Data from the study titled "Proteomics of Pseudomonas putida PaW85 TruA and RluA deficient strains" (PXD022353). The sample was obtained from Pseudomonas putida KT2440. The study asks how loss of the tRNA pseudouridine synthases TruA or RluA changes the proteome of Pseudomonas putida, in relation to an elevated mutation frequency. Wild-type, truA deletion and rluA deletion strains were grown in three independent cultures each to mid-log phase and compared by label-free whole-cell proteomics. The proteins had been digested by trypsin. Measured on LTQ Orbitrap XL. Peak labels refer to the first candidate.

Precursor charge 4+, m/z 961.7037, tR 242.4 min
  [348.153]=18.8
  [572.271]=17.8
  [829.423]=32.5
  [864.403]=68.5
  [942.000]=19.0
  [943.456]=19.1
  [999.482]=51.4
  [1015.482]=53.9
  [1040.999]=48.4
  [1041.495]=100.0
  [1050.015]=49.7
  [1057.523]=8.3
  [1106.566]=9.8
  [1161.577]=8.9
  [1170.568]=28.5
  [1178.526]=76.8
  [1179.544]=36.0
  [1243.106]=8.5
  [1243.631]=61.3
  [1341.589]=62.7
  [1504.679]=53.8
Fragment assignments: 572.27 = y4, 1015.48 = y8, 1178.53 = y9 +Y, 1341.59 = y10 +Y, 1504.68 = y11 +Y, 999.48 = b18(2+), 1050.02 = b19(2+) +T, 1106.57 = b20(2+) +L, 1170.57 = b21(2+) +Q, 864.40 = y13-H2O(2+), 1041.00 = b19-H2O(2+), 1041.50 = b19-NH3(2+), 1161.58 = b21-H2O(2+), 1243.11 = b22-H2O(2+)
Candidate: DSNKFQFAGGDYKLTPDLTLQYYYSNLEDFYK
Estimated confidence: good, 90%
Competing matches: none found
Monoisotopic mass: 3842.7992 Da
Protein's organism: Pseudomonas putida
Residues whose order the peaks leave open: D1-L18, S25-E28, D29-K32